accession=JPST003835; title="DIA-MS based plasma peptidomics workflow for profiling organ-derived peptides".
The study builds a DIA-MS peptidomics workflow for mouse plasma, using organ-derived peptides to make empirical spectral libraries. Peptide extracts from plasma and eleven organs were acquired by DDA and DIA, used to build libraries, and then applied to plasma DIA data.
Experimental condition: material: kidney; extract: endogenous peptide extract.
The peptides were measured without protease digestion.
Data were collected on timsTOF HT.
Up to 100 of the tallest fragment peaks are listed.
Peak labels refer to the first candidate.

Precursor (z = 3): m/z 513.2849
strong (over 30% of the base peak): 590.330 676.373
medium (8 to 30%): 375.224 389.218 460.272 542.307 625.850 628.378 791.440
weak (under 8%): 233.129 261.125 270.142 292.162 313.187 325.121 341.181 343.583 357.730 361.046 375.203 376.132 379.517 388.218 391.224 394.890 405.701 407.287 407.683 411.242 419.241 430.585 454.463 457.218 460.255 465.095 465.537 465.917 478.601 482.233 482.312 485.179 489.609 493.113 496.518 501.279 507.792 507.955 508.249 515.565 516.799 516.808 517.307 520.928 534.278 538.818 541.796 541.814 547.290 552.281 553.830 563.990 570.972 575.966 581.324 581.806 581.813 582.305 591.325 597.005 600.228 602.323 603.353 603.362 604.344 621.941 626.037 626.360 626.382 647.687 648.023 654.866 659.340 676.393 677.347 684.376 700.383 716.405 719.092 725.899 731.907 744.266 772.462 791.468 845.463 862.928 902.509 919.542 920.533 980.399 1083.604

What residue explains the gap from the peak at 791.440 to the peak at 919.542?
Gap of 128.102 observed, consistent with residue mass 128.095 for lysine (K).

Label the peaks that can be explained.
375.224 y3+; 628.378 y5+; 791.440 y6+; 919.542 y7+; 460.272 y7++; 590.330 y9++; 625.850 y10++; 676.373 y11++; 725.899 y12++; 902.509 y7-NH3+; 581.324 y9-H2O++; 581.813 y9-NH3++; 270.142 b3-H2O+; 341.181 b4-H2O+; 233.129 int(PY-CO); 261.125 int(PY); 389.218 int(PYK); 460.255 int(APYK); 552.281 int(PYKY)

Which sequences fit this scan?
SVTAPYKYPRKVE (0.99)

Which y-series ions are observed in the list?
y3, y5, y6, y7, y9, y10, y11 and y12.

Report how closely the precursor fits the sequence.
The calculated m/z equals 513.2840; accordingly, the error equals +1.8 ppm.